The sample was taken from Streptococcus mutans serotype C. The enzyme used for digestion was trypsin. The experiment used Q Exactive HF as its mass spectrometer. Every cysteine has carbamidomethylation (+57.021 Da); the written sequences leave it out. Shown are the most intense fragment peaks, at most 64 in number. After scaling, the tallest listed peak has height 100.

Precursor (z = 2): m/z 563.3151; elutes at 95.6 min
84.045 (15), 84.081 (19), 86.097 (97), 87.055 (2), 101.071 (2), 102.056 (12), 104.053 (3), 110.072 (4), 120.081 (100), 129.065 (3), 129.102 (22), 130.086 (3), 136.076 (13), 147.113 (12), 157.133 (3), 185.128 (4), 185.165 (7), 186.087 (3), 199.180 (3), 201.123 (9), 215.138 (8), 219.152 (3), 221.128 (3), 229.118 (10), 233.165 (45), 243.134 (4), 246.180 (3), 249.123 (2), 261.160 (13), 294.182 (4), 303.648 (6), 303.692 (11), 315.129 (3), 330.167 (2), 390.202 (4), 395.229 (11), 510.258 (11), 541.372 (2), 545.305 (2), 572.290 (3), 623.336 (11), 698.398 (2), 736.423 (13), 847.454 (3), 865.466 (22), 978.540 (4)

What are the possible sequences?
FLEIIDTFK
How sure: 99%

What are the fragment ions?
[(147.11, "y(1) +K"), (294.18, "y(2) +F"), (395.23, "y(3) +T"), (510.26, "y(4) +D"), (623.34, "y(5) +I"), (736.42, "y(6) +I"), (865.47, "y(7) +E"), (261.16, "b(2) +FL"), (390.20, "b(3) +E"), (129.10, "y(1)-18"), (130.09, "y(1)-17"), (847.45, "y(7)-18"), (233.17, "a(2)"), (201.12, "int. ID-28"), (215.14, "int. LE-28"), (221.13, "int. TF-28"), (229.12, "int. ID"), (243.13, "int. LE"), (249.12, "int. TF"), (330.17, "int. IDT"), (84.05, "E-18 immonium"), (84.08, "K-17 immonium"), (86.10, "L/I immonium"), (102.06, "E immonium"), (120.08, "F immonium")]

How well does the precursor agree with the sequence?
Since the calculated m/z is 563.3132, the error works out to +3.4 ppm.

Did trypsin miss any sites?
No, none.

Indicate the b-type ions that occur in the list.
b2 and b3.

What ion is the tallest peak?
The m/z 120.081 peak is F immonium, meaning the immonium ion of phenylalanine.